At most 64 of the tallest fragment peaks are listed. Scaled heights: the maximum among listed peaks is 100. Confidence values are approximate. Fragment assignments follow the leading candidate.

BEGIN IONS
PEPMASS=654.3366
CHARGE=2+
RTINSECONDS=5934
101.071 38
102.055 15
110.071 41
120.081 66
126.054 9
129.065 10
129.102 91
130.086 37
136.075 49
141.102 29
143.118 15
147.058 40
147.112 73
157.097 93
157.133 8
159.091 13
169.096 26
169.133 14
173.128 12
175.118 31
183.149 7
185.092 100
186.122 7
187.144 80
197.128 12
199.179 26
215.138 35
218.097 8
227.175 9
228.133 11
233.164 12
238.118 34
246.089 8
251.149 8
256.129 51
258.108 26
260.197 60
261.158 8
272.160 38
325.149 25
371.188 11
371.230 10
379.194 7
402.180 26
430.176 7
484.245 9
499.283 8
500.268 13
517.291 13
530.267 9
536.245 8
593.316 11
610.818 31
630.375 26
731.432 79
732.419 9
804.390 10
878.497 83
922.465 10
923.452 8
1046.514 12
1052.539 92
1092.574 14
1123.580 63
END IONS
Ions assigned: 147.112 y1 +K, 260.197 y2 +L, 517.291 y4 +QE, 630.375 y5 +L, 731.432 y6 +T, 878.497 y7 +F, 1052.539 y8 +C(pam), 1123.580 y9 +A, 610.818 y10 2+ +P, 185.092 b2 +SP, 256.129 b3 +A, 430.176 b4 +C(pam), 129.102 y1-H2O, 130.086 y1-NH3, 371.230 y3-H2O, 499.283 y4-H2O, 500.268 y4-NH3, 238.118 b3-H2O, 157.097 a2, 228.133 a3, 402.180 a4, 141.102 int. PA-CO, 169.096 int. PA, 187.144 int. TL-CO, 197.128 int. TL-H2O, 215.138 int. TL, 218.097 int. AC(pam)-CO, 246.089 int. AC(pam), 258.108 int. QE, 101.071 imm(Q), 102.055 imm(E), 120.081 imm(F)
Leading candidate: SPAC(pam)FTLQELK [probable]
Monoisotopic mass: 1306.6591 Da
Mass error: -0.4 ppm
Share of listed intensity explained: 73%
Bonds covered: 9 of 10
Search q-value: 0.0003
Protein's organism: Mus musculus

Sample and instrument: The biological source of the sample is Mus musculus. Conditions of this sample: strain: Pkd1 flox/flox; Pax8rtTA; TetOCre; material: primary kidney cell culture; extract: anti-Anks3 immunoprecipitate, 75 kDa gel band. Protein cleavage by trypsin. Instrument of acquisition: Q Exactive Plus.